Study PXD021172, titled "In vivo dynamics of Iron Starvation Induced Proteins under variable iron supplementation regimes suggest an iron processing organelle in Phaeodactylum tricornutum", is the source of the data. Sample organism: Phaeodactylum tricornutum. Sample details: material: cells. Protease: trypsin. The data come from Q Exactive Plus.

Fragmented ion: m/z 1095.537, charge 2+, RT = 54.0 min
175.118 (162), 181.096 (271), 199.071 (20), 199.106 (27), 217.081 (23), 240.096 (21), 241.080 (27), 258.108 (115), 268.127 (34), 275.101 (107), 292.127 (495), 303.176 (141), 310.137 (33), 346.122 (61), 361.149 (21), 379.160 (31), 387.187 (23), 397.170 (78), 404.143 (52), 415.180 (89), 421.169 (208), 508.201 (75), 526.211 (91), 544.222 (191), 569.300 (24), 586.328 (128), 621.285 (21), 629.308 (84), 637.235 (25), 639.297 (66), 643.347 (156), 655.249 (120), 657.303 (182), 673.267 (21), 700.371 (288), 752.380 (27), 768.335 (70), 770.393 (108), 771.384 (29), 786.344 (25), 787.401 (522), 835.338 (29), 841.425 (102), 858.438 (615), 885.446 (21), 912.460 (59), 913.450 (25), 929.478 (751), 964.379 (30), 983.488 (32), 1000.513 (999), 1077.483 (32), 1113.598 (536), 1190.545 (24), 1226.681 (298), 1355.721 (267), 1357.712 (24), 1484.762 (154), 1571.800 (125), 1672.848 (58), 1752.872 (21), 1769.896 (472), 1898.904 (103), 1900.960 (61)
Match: YQEPTSEELLAAASGGPSVQR [99%]
PTMs: none | Molecular formula: C93H148N26O35 | Calculated monoisotopic mass: 2189.0600 Da | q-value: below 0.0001 | Protein: Coatomer subunit beta (COPbeta, B7FZV8) | Taxon: Phaeodactylum tricornutum | Observed mass: 2189.059 Da | Order taken from the database: Y1-Q2, P17-V19
Ion assignments:
175.118  y1
181.096  internal-PT-H2O
199.071  internal-SE-H2O
199.106  internal-PT
217.081  internal-SE
240.096  internal-QE-H2O
258.108  internal-QE
275.101  b2-NH3
292.127  b2
303.176  y2
346.122  internal-SEE
404.143  b3-NH3
415.180  internal-EPTS
421.169  b3
544.222  internal-PTSEE
569.300  y5-NH3
586.328  y5
643.347  y6
657.303  internal-PTSEEL
700.371  y7
787.401  y8
835.338  b7
858.438  y9
885.446  y18²⁺
929.478  y10
964.379  b8
983.488  y11-NH3
1000.513  y11
1113.598  y12
1190.545  b10
1226.681  y13
1355.721  y14
1484.762  y15
1571.800  y16
1672.848  y17
1752.872  y18-NH3
1769.896  y18